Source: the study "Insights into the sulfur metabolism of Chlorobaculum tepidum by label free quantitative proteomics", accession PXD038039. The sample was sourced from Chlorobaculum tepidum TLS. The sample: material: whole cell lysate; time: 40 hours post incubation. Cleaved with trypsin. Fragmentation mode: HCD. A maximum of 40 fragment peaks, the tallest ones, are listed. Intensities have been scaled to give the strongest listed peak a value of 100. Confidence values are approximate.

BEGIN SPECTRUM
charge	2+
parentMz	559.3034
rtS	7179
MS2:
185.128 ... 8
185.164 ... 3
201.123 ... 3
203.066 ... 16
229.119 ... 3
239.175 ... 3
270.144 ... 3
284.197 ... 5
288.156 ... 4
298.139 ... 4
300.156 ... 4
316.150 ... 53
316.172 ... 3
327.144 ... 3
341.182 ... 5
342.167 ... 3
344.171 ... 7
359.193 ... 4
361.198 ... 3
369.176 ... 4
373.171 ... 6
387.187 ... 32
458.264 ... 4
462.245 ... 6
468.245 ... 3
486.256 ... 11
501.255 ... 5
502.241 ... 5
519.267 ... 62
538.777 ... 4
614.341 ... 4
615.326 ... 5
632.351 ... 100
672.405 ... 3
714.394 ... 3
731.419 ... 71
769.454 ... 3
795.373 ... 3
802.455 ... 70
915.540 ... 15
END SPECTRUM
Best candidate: SDLAVIGTWR
Probability correct: 0.99
Could also be: none
Mods: none; Molecular formula: C50H80N14O15; Explained intensity: 92%; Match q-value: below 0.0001; Protein: Sulfite reductase, dissimilatory-type, alpha subunit (dsrA-1, Q8K5E9)
Assigned peaks: 632.351 y5, 731.419 y6, 802.455 y7, 519.267 y4, 316.150 b3, 387.187 b4, 203.066 b2, 915.540 y8, 486.256 b5, 185.128 int(LA), 344.171 y2-NH3, 462.245 y3, 615.326 y5-NH3, 502.241 y4-NH3, 501.255 y4-H2O, 284.197 int(LAV), 300.156 int(DLA), 614.341 y5-H2O, 359.193 a4, 369.176 b4-H2O, 288.156 a3, 298.139 b3-H2O, 458.264 a5, 201.123 int(DL-CO), 361.198 y2, 714.394 y6-NH3, 468.245 b5-H2O, 229.119 int(DL)